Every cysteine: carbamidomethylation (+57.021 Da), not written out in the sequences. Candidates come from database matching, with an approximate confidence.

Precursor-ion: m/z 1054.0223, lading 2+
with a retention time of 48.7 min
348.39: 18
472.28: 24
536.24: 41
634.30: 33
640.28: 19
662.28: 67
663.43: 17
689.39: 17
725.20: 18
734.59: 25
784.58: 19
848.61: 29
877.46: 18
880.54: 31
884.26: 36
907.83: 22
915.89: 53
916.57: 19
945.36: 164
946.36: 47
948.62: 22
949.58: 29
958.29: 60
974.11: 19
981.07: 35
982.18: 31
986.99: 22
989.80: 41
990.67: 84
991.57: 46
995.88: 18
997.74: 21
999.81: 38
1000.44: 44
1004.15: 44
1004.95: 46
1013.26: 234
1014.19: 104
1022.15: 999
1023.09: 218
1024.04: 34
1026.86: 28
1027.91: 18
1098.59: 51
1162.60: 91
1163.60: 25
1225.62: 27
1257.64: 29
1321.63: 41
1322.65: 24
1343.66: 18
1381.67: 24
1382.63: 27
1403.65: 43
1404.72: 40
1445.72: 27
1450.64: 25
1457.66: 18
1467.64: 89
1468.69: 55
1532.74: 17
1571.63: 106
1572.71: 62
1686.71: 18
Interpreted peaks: b8+ 945.36 | b14+ 1571.63 | y10+ 1162.60 | y8+ 990.67 | b5+ 662.28 | b14+ isotope 1572.71 | y16++ 915.89 | b8+ isotope 946.36 | y8+ isotope 991.57 | y4+ 536.24 | y15++ 880.54 | y13+ 1445.72 | y10+ isotope 1163.60 | b12+ 1343.66 | y7+ 877.46 | b5+ isotope 663.43
Proposed sequence: LYAYEPADTALLLDNM(ox)KK with a sodium ion in place of a proton (+21.982 Da); the site is not settled, 0.90
Source protein: Anterior gradient protein 2 homolog (AGR2, O95994) | Protein positions: 149-166 | Species: Homo sapiens | Observed mass: 2106.030 Da

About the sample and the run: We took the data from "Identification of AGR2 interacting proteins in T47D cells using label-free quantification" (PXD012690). Taxon: Homo sapiens. Experimental condition: strain: T47D; material: cell lysate pull-down eluate; medium: DMEM high glucose with 10% fetal bovine serum. Enzyme: trypsin. Instrument = LTQ Orbitrap Velos; fragmentation = CID. Expect fragment mass errors of up to 0.5 m/z.